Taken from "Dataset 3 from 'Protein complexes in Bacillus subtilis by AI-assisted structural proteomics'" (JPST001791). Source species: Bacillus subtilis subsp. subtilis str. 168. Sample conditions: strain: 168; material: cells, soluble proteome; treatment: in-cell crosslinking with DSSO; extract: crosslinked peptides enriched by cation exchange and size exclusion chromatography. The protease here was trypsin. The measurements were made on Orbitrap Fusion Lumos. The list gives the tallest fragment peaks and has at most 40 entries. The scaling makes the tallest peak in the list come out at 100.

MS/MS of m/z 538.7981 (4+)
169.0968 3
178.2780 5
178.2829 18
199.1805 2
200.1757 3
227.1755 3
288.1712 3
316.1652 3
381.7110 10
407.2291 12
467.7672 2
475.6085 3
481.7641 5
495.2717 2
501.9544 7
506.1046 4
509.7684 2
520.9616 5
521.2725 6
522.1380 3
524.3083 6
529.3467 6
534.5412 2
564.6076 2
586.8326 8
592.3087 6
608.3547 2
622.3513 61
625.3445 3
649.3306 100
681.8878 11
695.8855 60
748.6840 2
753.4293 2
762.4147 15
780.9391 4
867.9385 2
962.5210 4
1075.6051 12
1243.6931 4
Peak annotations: 169.10 [PA internal], 199.18 [a2+], 227.18 [b2+], 316.17 [PAF internal], 381.71 [y7++], 407.23 [y3+], 481.76 [b8++], 501.95 [b13+++], 520.96 [b14+++], 521.27 [y4+], 534.54 [precursor-NH3++++], 586.83 [b10++], 592.31 [y5+], 622.35 [b11++], 649.33 [y6+], 695.89 [b12++], 762.41 [y7+], 780.94 [b14++], 962.52 [b8+], 1075.61 [b9+], 1243.69 [b11+]
Top candidate: IINIHHSFLPAFIGANPYK
P(correct): 99%
Mods: none
Elemental formula: C104H154N26O24
Calculated mass: 2151.1629 Da
Intensity explained: 80%
Cleavages seen: 10 of 18
Protein's organism: Bacillus subtilis
Observed mass: 2151.163 Da